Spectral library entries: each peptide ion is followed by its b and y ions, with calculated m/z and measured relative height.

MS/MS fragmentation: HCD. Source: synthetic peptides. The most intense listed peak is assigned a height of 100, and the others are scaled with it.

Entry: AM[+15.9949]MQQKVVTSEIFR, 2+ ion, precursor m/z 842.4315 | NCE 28
mass:175.119 | intensity:25 | label:y1
mass:219.080 | intensity:50 | label:b2
mass:733.395 | intensity:50 | label:y12++
mass:752.394 | intensity:75 | label:y6
mass:833.401 | intensity:75 | label:b7
mass:851.462 | intensity:100 | label:y7
mass:950.531 | intensity:75 | label:y8
mass:1078.625 | intensity:50 | label:y9
mass:1206.684 | intensity:50 | label:y10

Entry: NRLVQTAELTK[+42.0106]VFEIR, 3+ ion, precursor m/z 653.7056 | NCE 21
mass:175.119 | intensity:27 | label:y1
mass:288.203 | intensity:25 | label:y2
mass:306.185 | intensity:2 | label:b5++
mass:356.709 | intensity:6 | label:b6++
mass:392.227 | intensity:14 | label:b7++
mass:417.246 | intensity:55 | label:y3
mass:456.749 | intensity:37 | label:b8++
mass:467.771 | intensity:22 | label:y7++
mass:483.304 | intensity:8 | label:b4
mass:513.291 | intensity:22 | label:b9++
mass:524.313 | intensity:27 | label:y8++
mass:563.814 | intensity:26 | label:b10++
mass:564.314 | intensity:100 | label:y4
mass:588.835 | intensity:3 | label:y9++
mass:611.362 | intensity:11 | label:b5
mass:648.867 | intensity:33 | label:b11++
mass:663.382 | intensity:82 | label:y5
mass:698.401 | intensity:42 | label:b12++
mass:712.410 | intensity:12 | label:b6
mass:771.936 | intensity:13 | label:b13++
mass:783.447 | intensity:17 | label:b7
mass:833.488 | intensity:45 | label:y6
mass:836.457 | intensity:13 | label:b14++
mass:892.999 | intensity:5 | label:b15++
mass:912.490 | intensity:46 | label:b8
mass:934.536 | intensity:75 | label:y7
mass:1025.574 | intensity:19 | label:b9
mass:1126.621 | intensity:11 | label:b10
mass:1176.662 | intensity:15 | label:y9
mass:1296.727 | intensity:2 | label:b11

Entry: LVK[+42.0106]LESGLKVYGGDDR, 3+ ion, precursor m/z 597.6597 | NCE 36
mass:175.119 | intensity:35 | label:y1
mass:213.160 | intensity:15 | label:b2
mass:290.146 | intensity:76 | label:y2
mass:383.265 | intensity:31 | label:b3
mass:455.225 | intensity:7 | label:y8++
mass:462.194 | intensity:6 | label:y4
mass:496.349 | intensity:1 | label:b4
mass:519.216 | intensity:40 | label:y5
mass:540.278 | intensity:6 | label:y10++
mass:583.794 | intensity:25 | label:y11++
mass:648.315 | intensity:25 | label:y12++
mass:682.279 | intensity:100 | label:y6
mass:704.857 | intensity:34 | label:y13++
mass:769.445 | intensity:2 | label:b7
mass:781.348 | intensity:74 | label:y7
mass:789.910 | intensity:52 | label:y14++
mass:839.444 | intensity:7 | label:y15++
mass:909.442 | intensity:38 | label:y8
mass:1022.527 | intensity:8 | label:y9
mass:1079.548 | intensity:17 | label:y10
mass:1166.580 | intensity:30 | label:y11
mass:1295.623 | intensity:27 | label:y12
mass:1408.707 | intensity:9 | label:y13

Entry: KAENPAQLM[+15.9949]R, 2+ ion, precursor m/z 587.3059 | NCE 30
mass:175.119 | intensity:7 | label:y1
mass:200.139 | intensity:2 | label:b2
mass:322.154 | intensity:7 | label:y2
mass:329.182 | intensity:3 | label:b3
mass:366.197 | intensity:2 | label:y6++
mass:435.238 | intensity:8 | label:y3
mass:443.225 | intensity:76 | label:b4
mass:540.278 | intensity:1 | label:b5
mass:563.297 | intensity:6 | label:y4
mass:611.315 | intensity:2 | label:b6
mass:634.334 | intensity:4 | label:y5
mass:731.387 | intensity:100 | label:y6
mass:739.373 | intensity:4 | label:b7
mass:852.457 | intensity:2 | label:b8
mass:999.493 | intensity:2 | label:b9

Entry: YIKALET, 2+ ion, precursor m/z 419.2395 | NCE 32
mass:120.066 | intensity:100 | label:y1
mass:249.108 | intensity:4 | label:y2
mass:277.155 | intensity:13 | label:b2
mass:362.192 | intensity:2 | label:y3
mass:405.250 | intensity:8 | label:b3
mass:476.287 | intensity:28 | label:b4
mass:561.324 | intensity:53 | label:y5
mass:589.371 | intensity:15 | label:b5
mass:674.408 | intensity:12 | label:y6
mass:718.413 | intensity:5 | label:b6